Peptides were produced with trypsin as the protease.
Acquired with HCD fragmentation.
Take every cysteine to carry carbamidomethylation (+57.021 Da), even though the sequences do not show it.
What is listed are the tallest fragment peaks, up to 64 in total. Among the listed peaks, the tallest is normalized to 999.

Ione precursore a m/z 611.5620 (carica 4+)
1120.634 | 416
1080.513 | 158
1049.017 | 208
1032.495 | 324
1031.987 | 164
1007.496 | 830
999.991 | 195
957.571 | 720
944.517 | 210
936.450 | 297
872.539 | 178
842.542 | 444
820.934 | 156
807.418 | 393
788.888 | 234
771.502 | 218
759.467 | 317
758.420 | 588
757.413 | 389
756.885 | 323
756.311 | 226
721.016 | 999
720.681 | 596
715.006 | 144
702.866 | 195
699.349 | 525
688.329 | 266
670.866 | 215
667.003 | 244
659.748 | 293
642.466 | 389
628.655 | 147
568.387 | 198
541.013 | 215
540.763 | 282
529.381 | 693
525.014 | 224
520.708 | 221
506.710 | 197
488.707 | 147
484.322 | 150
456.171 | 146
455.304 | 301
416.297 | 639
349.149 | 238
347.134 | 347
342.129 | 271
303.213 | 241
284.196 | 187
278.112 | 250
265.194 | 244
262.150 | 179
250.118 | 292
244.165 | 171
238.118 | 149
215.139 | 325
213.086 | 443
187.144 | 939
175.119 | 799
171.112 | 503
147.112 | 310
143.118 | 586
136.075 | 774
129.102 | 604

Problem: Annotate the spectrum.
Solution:
175.12	y1 +R
303.21	y2 +K
416.30	y3 +L
529.38	y4 +I
265.19	y4^2
642.47	y5 +I
771.50	y6 +E
842.54	y7 +A
957.57	y8 +D
1120.63	y9 +Y
702.87	y11^2 +M(ox)H
788.89	y13^2 +GD
1031.99	y17^2
688.33	y17^3
1080.51	y18^2 +P
720.68	y18^3
540.76	y18^4
171.11	b2 +LG
284.20	b3 +L
670.87	y11-CH4SO^2
999.99	y17-CH4SO^2
143.12	a2
342.13	internal-PDE
456.17	internal-PDEN
136.08	imm. Y
541.01	y18^4+i
721.02	y18^3+i
1032.50	y17^2+i

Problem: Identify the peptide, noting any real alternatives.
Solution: LGLPDENKGDM(ox)HYDAEIILKR (prob. 0.99)